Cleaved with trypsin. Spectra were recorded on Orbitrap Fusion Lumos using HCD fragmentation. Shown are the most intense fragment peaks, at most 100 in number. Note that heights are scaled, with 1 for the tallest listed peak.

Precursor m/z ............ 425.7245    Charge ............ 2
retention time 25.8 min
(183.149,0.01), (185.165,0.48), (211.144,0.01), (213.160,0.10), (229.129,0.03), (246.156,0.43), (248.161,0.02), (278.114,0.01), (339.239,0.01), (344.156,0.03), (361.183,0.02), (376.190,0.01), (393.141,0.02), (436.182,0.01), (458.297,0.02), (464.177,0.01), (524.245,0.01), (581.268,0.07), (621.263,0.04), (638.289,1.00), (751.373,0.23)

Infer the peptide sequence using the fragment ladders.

A precursor at m/z 425.7245 with charge 2+ means a neutral mass of 849.434 Da.

y series | from C-terminus | start H2O + H+ (19.018):
y2 246.156: +227.138 = perhaps A + R, or L/I + N, or Q + V (order unknown)
y3 361.183: +115.027 = D
y4 524.245: +163.062 = Y
y5 581.268: +57.023 = G
y6 638.289: +57.021 = G
y7 751.373: +113.084 = L/I
From the end of the y ladder to the whole peptide (MH+): 99.07 = V

Partial sequence: VLGGYD[gap 227.138]. I and L are not distinguished.

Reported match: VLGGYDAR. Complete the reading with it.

- AR: calculated 227.138, observed 227.138
The whole peptide comes to 849.434 Da, against 849.434 measured.

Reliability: very strong
Marked peaks:
- 638.289: y6
- 185.165: a2
- 246.156: y2
- 751.373: y7
- 213.160: b2
- 581.268: y5
- 621.263: y6-NH3
- 229.129: y2-NH3
- 344.156: y3-NH3
- 361.183: y3
- 393.141: int GGYD
- 376.190: y7++
- 278.114: int GGY
- 524.245: y4